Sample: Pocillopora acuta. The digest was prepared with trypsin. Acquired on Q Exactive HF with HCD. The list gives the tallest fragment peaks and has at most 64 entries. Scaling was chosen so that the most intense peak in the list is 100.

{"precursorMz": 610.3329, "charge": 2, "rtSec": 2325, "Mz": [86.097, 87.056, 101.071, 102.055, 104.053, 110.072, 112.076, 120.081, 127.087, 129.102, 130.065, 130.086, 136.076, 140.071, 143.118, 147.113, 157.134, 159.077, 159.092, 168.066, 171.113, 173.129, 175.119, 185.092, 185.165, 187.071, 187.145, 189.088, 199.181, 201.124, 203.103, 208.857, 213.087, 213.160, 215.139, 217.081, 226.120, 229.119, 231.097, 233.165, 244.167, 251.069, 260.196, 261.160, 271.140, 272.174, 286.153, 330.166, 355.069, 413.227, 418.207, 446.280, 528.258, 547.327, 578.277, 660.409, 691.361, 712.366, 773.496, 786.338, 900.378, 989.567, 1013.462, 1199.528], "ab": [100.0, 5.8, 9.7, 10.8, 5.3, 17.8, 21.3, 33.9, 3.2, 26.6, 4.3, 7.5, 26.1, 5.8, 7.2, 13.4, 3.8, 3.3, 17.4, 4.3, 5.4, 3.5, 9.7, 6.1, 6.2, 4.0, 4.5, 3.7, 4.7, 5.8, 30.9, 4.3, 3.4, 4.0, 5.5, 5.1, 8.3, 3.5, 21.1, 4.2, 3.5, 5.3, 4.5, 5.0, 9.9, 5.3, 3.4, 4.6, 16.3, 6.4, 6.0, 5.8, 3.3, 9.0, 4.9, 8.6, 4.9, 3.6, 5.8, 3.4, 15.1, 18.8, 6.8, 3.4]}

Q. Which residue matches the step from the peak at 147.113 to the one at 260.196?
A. The gap equals 113.083 and corresponds to leucine or isoleucine (L/I), which has a residue mass of 113.084.

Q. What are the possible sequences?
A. TESEIITWLK (prob. 99%)

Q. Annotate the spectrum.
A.
86.097 → imm L/I
203.103 → a2+
129.102 → y1-H2O+
231.097 → b2+
989.567 → y8+
159.092 → imm W
147.113 → y1+
102.055 → imm E
547.327 → y4+
660.409 → y5+
130.086 → y1-NH3+
773.496 → y6+
446.280 → y3+
330.166 → int. SEI
260.196 → y2+
213.087 → b2-H2O+

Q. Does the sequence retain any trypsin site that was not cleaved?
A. No site was missed.